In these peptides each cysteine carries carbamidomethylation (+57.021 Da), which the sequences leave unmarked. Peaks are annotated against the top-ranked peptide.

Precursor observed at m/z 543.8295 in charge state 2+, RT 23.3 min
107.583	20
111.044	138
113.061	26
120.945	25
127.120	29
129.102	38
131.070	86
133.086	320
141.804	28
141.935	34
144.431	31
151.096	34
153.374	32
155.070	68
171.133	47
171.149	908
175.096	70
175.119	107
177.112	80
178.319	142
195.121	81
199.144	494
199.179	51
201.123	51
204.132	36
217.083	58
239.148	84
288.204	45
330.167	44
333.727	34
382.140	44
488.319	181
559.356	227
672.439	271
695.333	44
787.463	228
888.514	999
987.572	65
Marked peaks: y1 = 175.12; y2 = 288.20; y4 = 488.32; y5 = 559.36; y6 = 672.44; y7 = 787.46; y8 = 888.51; b2 = 199.14; a2 = 171.15; int. VT = 201.12; int. TD = 217.08; int. TDL = 330.17
Interpretation: VVTDLASIIR
Est. probability: 99%
PTMs: none
Calculated mass: 1085.6445 Da
Explained intensity: 68%
Backbone bonds with an ion: 7 of 9
Measured neutral mass: 1085.644 Da

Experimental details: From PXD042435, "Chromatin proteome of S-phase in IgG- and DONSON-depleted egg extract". Organism: Xenopus laevis. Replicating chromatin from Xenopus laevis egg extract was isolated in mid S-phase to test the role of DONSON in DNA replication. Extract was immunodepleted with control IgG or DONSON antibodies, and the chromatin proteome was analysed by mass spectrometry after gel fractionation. Sample details: material: egg extract replicating chromatin; fraction: band 07. Proteolytic enzyme: trypsin. Acquisition instrument: Orbitrap Fusion Lumos.